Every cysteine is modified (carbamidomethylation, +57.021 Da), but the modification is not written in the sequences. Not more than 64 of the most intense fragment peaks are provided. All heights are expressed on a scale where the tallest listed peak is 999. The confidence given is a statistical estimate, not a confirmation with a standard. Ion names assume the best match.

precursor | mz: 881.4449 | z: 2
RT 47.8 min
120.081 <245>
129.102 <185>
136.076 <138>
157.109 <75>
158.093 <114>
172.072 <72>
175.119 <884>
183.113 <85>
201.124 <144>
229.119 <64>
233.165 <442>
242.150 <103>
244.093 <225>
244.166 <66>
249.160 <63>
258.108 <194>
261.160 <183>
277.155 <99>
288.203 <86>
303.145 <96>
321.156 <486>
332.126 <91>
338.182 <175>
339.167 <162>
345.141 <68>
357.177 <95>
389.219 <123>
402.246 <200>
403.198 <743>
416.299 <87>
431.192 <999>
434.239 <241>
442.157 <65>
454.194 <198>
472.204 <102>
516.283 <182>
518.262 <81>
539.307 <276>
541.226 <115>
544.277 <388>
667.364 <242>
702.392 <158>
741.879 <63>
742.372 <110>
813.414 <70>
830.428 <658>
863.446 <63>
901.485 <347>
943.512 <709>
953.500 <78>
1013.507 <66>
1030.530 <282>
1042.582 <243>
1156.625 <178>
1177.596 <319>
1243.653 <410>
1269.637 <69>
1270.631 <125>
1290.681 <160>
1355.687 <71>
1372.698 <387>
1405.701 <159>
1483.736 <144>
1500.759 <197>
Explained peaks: 120.081: immonium F, 136.076: immonium Y, 157.109: y1-H2O, 158.093: y1-NH3, 175.119: y1, 233.165: a2, 242.150: internal-LQ, 249.160: internal-LY-CO, 258.108: internal-QE, 261.160: b2, 277.155: internal-LY, 288.203: y2, 345.141: internal-QES, 389.219: b3, 402.246: y3, 518.262: b4, 539.307: y4, 667.364: y5, 741.879: y12-H2O²⁺, 742.372: y12-NH3²⁺, 830.428: y6, 943.512: y7, 1042.582: y8, 1156.625: y9, 1243.653: y10, 1372.698: y11, 1483.736: y12-NH3, 1500.759: y12
Candidates, best first:
1. FLQESNVLYQHNLR isolated at M+1	90%
Modified residues: none; Monoisotopic mass: 1759.9006 Da; Explained intensity: 49%; Backbone bonds with an ion: 12 of 13; Precursor neutral mass: 1760.875 Da (M+1 peak)

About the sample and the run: organism=Homo sapiens. Experimental condition: clinical group: histologically normal; time: fetal; material: ovary; extract: basic reversed-phase peptide fractionation; method: basic reversed-phase fractionation, LTQ Orbitrap Elite; fraction: 01. The sample was digested using trypsin. Fragmentation by HCD.